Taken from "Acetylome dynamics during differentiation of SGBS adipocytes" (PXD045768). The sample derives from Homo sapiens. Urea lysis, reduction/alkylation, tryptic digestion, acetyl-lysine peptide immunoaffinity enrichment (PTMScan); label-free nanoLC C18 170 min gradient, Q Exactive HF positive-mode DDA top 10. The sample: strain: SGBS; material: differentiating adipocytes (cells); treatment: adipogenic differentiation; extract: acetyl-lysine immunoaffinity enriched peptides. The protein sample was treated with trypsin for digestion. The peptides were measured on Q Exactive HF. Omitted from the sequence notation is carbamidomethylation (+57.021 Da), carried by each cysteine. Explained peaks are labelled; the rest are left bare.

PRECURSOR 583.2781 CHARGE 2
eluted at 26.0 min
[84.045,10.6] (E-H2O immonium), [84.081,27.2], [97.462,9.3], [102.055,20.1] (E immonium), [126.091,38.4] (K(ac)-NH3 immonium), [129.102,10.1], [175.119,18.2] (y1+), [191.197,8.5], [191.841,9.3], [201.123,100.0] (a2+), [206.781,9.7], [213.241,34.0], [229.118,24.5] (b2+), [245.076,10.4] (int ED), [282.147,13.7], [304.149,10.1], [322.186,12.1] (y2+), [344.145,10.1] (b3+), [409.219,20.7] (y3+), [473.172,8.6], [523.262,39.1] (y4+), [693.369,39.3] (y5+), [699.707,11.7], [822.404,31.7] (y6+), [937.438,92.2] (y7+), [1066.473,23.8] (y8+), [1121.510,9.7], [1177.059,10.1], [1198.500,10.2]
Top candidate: VEDEK[Acetyl]NSFR, probability 99%
Chemical formula: C49H76N14O19 | Precursor mass error: +0.5 ppm | Explained intensity: 73% | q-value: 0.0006 | Protein match: Myosin-9 (MYH9, P35579) | Protein positions: 1334-1342 | Taxon: Homo sapiens | Precursor neutral mass: 1164.542 Da | Residues the ladder does not order: none